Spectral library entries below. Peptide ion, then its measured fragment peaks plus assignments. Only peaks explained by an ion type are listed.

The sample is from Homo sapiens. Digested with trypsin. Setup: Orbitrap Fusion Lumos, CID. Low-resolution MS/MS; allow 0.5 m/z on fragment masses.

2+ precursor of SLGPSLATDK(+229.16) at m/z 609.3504
[376.28:23] [y1] [377.24:4] [y1 M+1] [471.91:11] [y7-H2O++] [480.80:51] [y7++]
[491.27:27] [y2] [492.23:4] [y2 M+1] [500.36:28] [y8-H2O++] [509.36:100] [y8++]
[527.29:4] [a6] [537.25:21] [b6-H2O] [538.15:6] [b6-H2O M+1] [555.31:20] [b6]
[556.20:4] [b6 M+1] [592.39:58] [y3] [593.34:11] [y3 M+1] [600.42:46] [parent-H2O++]
[626.38:8] [b7] [645.35:5] [y4-H2O] [663.36:77] [y4] [664.38:11] [y4 M+1]
[709.42:5] [b8-H2O] [776.43:12] [y5] [842.44:7] [b9] [1017.56:5] [y8]
Conf.: firm

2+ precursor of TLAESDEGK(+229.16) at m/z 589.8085
[187.15:13] [a2] [215.10:15] [b2] [286.11:15] [b3] [376.26:25] [y1]
[377.25:6] [y1 M+1] [397.21:6] [b4-H2O] [415.14:23] [b4] [433.27:99] [y2]
[434.20:12] [y2 M+1] [447.15:7] [y6++] [473.75:23] [y7-H2O++] [482.83:100] [y7++]
[484.14:10] [b5-H2O] [502.23:12] [b5] [545.18:4] [y3-NH3] [562.30:47] [y3]
[563.18:6] [y3 M+1] [580.77:45] [parent-H2O++] [599.28:8] [b6-H2O] [617.19:23] [b6]
[618.16:6] [b6 M+1] [677.32:47] [y4] [678.33:7] [y4 M+1] [728.26:21] [b7-H2O]
[729.23:5] [b7-H2O M+1] [746.28:35] [b7] [764.32:80] [y5] [765.28:19] [y5 M+1]
[785.30:5] [b8-H2O] [803.29:9] [b8] [893.41:34] [y6] [894.45:7] [y6 M+1]
[964.47:47] [y7] [965.41:12] [y7 M+1]
Conf.: firm

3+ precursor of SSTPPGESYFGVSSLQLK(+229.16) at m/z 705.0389
[376.26:100] [y1] [377.33:27] [y1 M+1] [409.43:6] [y5++] [452.97:19] [y6++]
[489.37:71] [y2] [490.30:23] [y2 M+1] [531.00:13] [y8++] [604.48:20] [y9++]
[617.41:55] [y3] [618.40:26] [y3 M+1] [656.25:22] [b7] [657.26:8] [b7 M+1]
[729.62:16] [y11++] [739.96:39] [b15-H2O++] [749.20:14] [b15++] [804.01:13] [b16-H2O++]
[813.14:36] [b16++] [869.73:100] [b17++] [906.39:6] [b9] [919.79:26] [y15++]
[1053.46:9] [b10] [1054.50:6] [b10 M+1] [1209.50:17] [b12] [1210.53:15] [b12 M+1]
Conf.: firm

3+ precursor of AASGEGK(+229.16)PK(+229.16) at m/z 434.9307
[230.12:3] [b3] [387.63:24] [y7+++] [406.68:40] [b7-H2O++] [415.82:100] [b7++]
[429.06:32] [parent-H2O+++] [444.45:20] [y4++] [473.35:72] [y2] [474.30:13] [y2 M+1]
[508.90:5] [y5++] [537.43:8] [y6++] [580.98:18] [y7++]
Conf.: firm

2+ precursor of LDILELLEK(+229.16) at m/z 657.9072
[201.05:5] [a2] [342.11:12] [b3] [376.29:98] [y1] [377.33:8] [y1 M+1]
[455.14:6] [b4] [505.28:100] [y2] [506.23:8] [y2 M+1] [544.03:6] [y7++]
[566.26:6] [b5-H2O] [584.28:18] [b5] [592.47:13] [y8-H2O++] [618.38:49] [y3]
[619.45:11] [y3 M+1] [648.83:38] [parent-H2O++] [697.42:40] [b6] [698.37:7] [b6 M+1]
[731.42:30] [y4] [782.55:6] [a7] [810.53:56] [b7] [811.49:13] [b7 M+1]
[860.53:16] [y5] [939.55:42] [b8] [940.51:13] [b8 M+1] [973.73:9] [y6]
Conf.: firm